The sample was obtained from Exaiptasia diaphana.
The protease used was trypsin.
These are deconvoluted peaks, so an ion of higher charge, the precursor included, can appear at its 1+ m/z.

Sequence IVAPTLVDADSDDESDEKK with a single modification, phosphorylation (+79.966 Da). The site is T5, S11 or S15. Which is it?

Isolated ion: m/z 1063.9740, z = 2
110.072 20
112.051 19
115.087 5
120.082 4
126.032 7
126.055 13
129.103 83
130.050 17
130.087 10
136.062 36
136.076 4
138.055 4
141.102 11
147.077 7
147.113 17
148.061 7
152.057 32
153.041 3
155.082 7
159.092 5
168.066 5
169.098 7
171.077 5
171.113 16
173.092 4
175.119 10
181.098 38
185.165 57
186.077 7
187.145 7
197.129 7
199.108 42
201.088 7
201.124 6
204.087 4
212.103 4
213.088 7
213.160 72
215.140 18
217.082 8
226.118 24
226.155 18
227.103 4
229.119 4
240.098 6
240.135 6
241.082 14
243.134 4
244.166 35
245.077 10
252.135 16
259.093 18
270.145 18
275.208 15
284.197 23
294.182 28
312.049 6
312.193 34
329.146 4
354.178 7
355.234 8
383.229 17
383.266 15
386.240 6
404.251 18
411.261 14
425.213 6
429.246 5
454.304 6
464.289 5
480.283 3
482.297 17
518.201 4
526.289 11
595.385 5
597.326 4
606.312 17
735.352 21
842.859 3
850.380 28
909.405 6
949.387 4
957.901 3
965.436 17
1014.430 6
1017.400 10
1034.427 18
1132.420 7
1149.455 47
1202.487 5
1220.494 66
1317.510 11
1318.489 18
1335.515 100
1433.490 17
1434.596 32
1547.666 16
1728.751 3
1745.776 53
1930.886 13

The ion evidence from y5 at 606.312, y6 at 735.352 and y7 at 850.380 matches a modified S11 and not a modification on S15. The fragment evidence, b5 at 482.297, y9 at 1132.420 and y12 at 1433.490, agrees with S11 but not with T5. The modified residue is S11: IVAPTLVDADS(ph)DDESDEKK.

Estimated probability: 99%
Assignments:
129.103	y1-H2O
130.087	y1-NH3
141.102	internal-AP-CO
147.113	y1
169.098	internal-AP
171.113	internal-VA
181.098	internal-PT-H2O
185.165	a2
187.145	internal-TL-CO
197.129	internal-TL-H2O
199.108	internal-PT
213.160	b2
215.140	internal-TL
217.082	internal-ES
245.077	internal-DE
252.135	internal-APT-H2O
270.145	internal-APT
275.208	y2
284.197	b3
294.182	internal-PTL-H2O
312.193	internal-PTL
383.229	internal-APTL
386.240	y3-H2O
404.251	y3
411.261	internal-PTLV
454.304	a5
464.289	b5-H2O
482.297	b5
526.289	internal-PTLVD
595.385	b6
597.326	internal-PTLVDA
606.312	y5
735.352	y6
850.380	y7
949.387	y17-NH3++
957.901	y17++
1034.427	y9-H3PO4
1132.420	y9
1149.455	y10-H3PO4
1220.494	y11-H3PO4
1335.515	y12-H3PO4
1433.490	y12
1434.596	y13-H3PO4
1547.666	y14-H3PO4
1745.776	y16-H3PO4